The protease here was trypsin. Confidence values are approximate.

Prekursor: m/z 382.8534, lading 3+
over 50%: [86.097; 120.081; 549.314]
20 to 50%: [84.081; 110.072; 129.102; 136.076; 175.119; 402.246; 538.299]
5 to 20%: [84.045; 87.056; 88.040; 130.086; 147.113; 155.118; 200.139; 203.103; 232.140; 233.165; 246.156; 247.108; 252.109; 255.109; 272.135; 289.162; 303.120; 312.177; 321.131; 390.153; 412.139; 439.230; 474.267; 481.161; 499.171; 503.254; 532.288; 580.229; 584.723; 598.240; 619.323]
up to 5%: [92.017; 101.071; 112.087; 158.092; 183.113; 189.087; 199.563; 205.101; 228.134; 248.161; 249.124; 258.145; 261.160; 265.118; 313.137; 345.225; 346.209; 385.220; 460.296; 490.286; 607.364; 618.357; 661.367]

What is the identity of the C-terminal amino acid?
Arginine [R].

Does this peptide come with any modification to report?
Yes, the peptide is modified: carbamidomethylation on C3.

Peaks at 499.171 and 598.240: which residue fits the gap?
The gap comes to 99.069. The residue that fits is valine (V), residue mass 99.068.

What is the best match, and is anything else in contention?
HNC[Carbamidomethyl]SVFINR, very strong, 99%

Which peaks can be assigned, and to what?
86.097  L/I immonium
87.056  N immonium
110.072  H immonium
112.087  R-NH3 immonium
120.081  F immonium
158.092  y1-NH3
175.119  y1
200.139  int(IN-CO)
228.134  int(IN)
233.165  int(FI-CO)
252.109  b2
261.160  int(FI)
272.135  y2-NH3
289.162  y2
385.220  y3-NH3
402.246  y3
412.139  b3
481.161  b4-H2O
499.171  b4
532.288  y4-NH3
549.314  y4
580.229  b5-H2O
598.240  b5

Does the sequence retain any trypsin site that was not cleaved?
It has none.

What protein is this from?
T-complex protein 1 subunit beta (G4VQK1), residues 237 to 245.

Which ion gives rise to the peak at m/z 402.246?
m/z 402.246 is due to y3, that is, the last 3 residues (INR), charge 1+.

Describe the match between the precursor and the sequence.
The error is -1.4 ppm relative to the theoretical m/z of 382.8539.